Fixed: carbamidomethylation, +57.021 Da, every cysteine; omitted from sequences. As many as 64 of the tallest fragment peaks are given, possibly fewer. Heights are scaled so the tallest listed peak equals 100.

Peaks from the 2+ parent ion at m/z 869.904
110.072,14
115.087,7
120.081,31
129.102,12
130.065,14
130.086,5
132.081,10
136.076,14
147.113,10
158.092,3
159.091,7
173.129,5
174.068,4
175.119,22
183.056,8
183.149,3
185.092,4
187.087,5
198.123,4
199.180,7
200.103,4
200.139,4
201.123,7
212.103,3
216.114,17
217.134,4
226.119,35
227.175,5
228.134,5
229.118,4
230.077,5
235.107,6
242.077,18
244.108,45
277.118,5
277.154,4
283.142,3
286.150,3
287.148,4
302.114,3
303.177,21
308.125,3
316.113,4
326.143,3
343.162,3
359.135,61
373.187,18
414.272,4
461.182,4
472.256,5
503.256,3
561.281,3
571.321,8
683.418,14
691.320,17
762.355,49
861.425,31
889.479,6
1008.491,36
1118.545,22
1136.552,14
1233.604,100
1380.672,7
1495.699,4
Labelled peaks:
175.12 → y1
303.18 → y2
503.26 → y4
691.32 → y6
762.36 → y7
861.43 → y8
1008.49 → y9
1136.55 → y10
1233.60 → y11
1380.67 → y12
1495.70 → y13
244.11 → b2
359.14 → b3
158.09 → y1-NH3
286.15 → y2-NH3
1118.55 → y10-H2O
216.11 → a2
198.12 → internal PQ-CO
226.12 → internal PQ
302.11 → internal WD
373.19 → internal FPQ
472.26 → internal PQFV
120.08 → imm. F
159.09 → imm. W
Plausible peptides:
- GWDFPQFVAMGAEQR | almost certain, 99%
Molecular formula: C79H111N21O22S
Calculated mass: 1737.7933 Da
Intensity explained: 69%
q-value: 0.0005
Observed mass: 1737.793 Da

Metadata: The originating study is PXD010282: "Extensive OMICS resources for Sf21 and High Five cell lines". The study's record names Spodoptera frugiperda and Trichoplusia ni. Sample details: strain: Sf21; material: cells; extract: tryptic peptides, high pH reversed-phase prefractionated; method: MaxQuant Andromeda peak list, HCD FTMS. The proteins underwent trypsin digestion. Note that fragments of known charge are reported as if singly charged.